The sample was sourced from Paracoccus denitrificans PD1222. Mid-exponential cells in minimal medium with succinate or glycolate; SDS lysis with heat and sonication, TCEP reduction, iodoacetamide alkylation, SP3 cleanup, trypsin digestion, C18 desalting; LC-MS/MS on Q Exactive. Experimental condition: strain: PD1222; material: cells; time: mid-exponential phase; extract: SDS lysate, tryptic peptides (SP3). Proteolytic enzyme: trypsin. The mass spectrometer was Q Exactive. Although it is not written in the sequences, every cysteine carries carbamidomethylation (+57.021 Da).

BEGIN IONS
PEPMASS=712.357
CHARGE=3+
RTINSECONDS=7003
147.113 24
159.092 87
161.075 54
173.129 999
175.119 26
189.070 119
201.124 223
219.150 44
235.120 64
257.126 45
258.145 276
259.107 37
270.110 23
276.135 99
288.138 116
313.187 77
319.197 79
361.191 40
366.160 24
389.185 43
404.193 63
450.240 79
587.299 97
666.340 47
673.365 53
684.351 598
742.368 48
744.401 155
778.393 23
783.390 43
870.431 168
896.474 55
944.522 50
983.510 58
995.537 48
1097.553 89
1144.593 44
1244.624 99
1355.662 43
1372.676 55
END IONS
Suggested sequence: SIGMVFQQFNLWPHMTAK (near certain, 99%)
Molecular formula: C99H147N25O24S2; Intensity explained: 85%; Bond coverage: 13 of 17; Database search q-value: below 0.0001; Species: Paracoccus denitrificans; Order taken from the database: S1-I2, V5-Q7, T16-A17
Matched peaks: 173.129 is a(2), 684.351 is y(6), 258.145 is b(3), 201.124 is b(2), 870.431 is y(7), 189.070 is int. GM, 288.138 is int. GMV, 276.135 is int. FQ, 1244.624 is y(10), 587.299 is y(5), 1097.553 is y(9), 159.092 is imm. W, 450.240 is y(4), 319.197 is y(3), 235.120 is int. PH, 404.193 is int. FQQ, 983.510 is y(8), 1372.676 is y(11), 161.075 is int. GM-CO, 742.368 is y(12)-NH3++, 666.340 is y(6)-H2O, 257.126 is int. QQ, 389.185 is b(4), 1355.662 is y(11)-NH3, 361.191 is a(4), 366.160 is int. PHM, 147.113 is y(1)